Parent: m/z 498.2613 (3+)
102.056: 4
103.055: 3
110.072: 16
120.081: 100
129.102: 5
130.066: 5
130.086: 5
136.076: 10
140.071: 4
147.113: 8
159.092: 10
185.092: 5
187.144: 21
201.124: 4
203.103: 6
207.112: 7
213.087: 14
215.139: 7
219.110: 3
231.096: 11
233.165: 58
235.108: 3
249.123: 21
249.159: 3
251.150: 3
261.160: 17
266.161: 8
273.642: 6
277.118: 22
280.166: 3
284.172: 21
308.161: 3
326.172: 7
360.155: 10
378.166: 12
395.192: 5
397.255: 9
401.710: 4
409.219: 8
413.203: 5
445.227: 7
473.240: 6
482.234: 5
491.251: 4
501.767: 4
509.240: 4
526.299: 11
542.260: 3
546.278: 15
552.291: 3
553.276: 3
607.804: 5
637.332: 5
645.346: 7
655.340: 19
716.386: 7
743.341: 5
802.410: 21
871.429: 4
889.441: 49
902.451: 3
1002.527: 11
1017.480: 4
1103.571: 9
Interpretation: LFETISFEELHK
Confidence: 99%
Chemical formula: C70H105N15O21
Theoretical neutral mass: 1491.7609 Da
Mass error: +0.8 ppm
Backbone bonds with an ion: 10 of 11
Order not shown by the fragments: L1-F2
Interpreted peaks:
102.06: immonium E
110.07: immonium H
120.08: immonium F
129.10: y1-H2O
130.09: y1-NH3
147.11: y1
187.14: TI-CO internal
201.12: IS internal
203.10: ET-CO internal
207.11: SF-CO internal
213.09: ET-H2O internal
215.14: TI internal
231.10: ET internal
233.17: a2
235.11: SF internal
249.12: FE-CO internal
251.15: LH internal
261.16: b2
266.16: y2-H2O
277.12: FE internal
284.17: y2
360.16: FET-H2O internal
378.17: FET internal
397.26: y3
401.71: y6²⁺
445.23: y7²⁺
473.24: b4-H2O
491.25: b4
501.77: y8²⁺
526.30: y4
552.29: y9²⁺
607.80: y10-H2O²⁺
637.33: y5-H2O
655.34: y5
802.41: y6
871.43: y7-H2O
889.44: y7
1002.53: y8
1103.57: y9
Likely co-fragmented peptide: KSEHAFYLDWAVHSFR (4+), giving y3 409.22, b4 482.23, y4 546.28, b5 553.28, y5 645.35, y6 716.39

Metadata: The sample was obtained from Arabidopsis thaliana. Sample conditions: strain: Columbia-0; genotype: wild type. The digest was prepared with trypsin. The fragmentation method was HCD, and the measurements were made on Q Exactive HF.